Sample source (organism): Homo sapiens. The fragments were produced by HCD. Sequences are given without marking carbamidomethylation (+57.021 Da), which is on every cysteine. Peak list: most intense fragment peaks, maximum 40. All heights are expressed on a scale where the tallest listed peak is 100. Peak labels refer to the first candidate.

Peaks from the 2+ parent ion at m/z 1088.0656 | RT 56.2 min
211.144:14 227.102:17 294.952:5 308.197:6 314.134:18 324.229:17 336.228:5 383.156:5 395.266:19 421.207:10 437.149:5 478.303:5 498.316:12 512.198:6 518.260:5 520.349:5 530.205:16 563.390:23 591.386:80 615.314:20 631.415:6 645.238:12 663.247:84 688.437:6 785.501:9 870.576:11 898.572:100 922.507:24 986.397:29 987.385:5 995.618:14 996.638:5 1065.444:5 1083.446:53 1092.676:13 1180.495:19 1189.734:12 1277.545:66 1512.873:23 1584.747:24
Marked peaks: 211.144 = int PL; 227.102 = int PE; 308.197 = int LPP; 314.134 = int PES; 324.229 = int PLL; 421.207 = int PPPE; 437.149 = y4; 478.303 = b5; 518.260 = int PPPPE; 520.349 = int PVPLL; 530.205 = int PESSE; 563.390 = a6; 591.386 = b6; 615.314 = int PPPPPE; 631.415 = int PLLPPL; 645.238 = y6-H2O; 663.247 = y6; 688.437 = b7; 785.501 = b8; 870.576 = a9; 898.572 = b9; 986.397 = y9; 995.618 = b10; 1065.444 = y10-H2O; 1083.446 = y10; 1092.676 = b11; 1180.495 = y11; 1189.734 = b12; 1277.545 = y12; 1512.873 = b15; 1584.747 = y15
Match: APVPLLPPLPPPPPEPESSED
Certainty: 99%
Elemental formula: C101H155N21O32
Monoisotopic mass: 2174.1147 Da
Explained intensity: 90%
Protein match: Methyl-CpG-binding protein 2 (MECP2, P51608)
Position in protein: 378-398
Protein's organism: Homo sapiens
Observed mass: 2174.117 Da